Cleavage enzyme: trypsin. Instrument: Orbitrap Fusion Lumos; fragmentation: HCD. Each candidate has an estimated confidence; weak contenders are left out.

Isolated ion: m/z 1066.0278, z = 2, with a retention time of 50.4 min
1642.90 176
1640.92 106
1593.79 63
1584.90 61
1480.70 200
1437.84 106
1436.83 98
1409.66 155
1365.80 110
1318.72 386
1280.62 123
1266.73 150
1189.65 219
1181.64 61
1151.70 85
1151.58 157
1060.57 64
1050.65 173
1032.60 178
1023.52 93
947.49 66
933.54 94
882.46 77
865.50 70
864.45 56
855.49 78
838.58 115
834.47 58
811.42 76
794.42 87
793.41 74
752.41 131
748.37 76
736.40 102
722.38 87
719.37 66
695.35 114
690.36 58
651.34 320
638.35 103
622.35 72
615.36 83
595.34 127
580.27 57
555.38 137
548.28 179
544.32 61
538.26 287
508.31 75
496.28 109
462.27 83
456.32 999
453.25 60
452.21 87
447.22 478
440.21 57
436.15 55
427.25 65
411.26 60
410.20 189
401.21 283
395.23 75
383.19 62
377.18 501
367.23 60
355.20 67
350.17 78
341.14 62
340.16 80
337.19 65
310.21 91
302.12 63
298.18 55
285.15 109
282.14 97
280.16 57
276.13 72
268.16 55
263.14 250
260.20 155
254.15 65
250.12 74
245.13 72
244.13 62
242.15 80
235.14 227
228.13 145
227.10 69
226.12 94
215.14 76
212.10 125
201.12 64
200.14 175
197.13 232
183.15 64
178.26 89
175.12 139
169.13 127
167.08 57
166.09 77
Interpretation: (pyro)-QGLQQLAEEGATQVFFPER
Estimated probability: 99%
Runners-up: none
Mods: cyclisation to pyroglutamate on the N-terminus
Theoretical neutral mass: 2130.0382 Da
Mass error: +1.3 ppm
Backbone bonds with an ion: 13 of 18
Neutral mass: 2130.041 Da
Ion assignments:
175.12: y1
401.21: y3
548.28: y4
695.35: y5
794.42: y6
1023.52: y8
1151.58: y10
1280.62: y11
1409.66: y12
1480.70: y13
1593.79: y14
282.14: b3
410.20: b4
538.26: b5
651.34: b6
722.38: b7
254.15: a3
Probably mixed in: YVNIGFAVDTPDGLLVPVIK, 2+, precursor 1065.60. Ions: y2 260.20, b2 263.14, b3 377.18, y4 456.32, y5 555.38, y8 838.58, y10 1050.65, y11 1151.70, y12 1266.73, y13 1365.80, y14 1436.83, y16 1640.92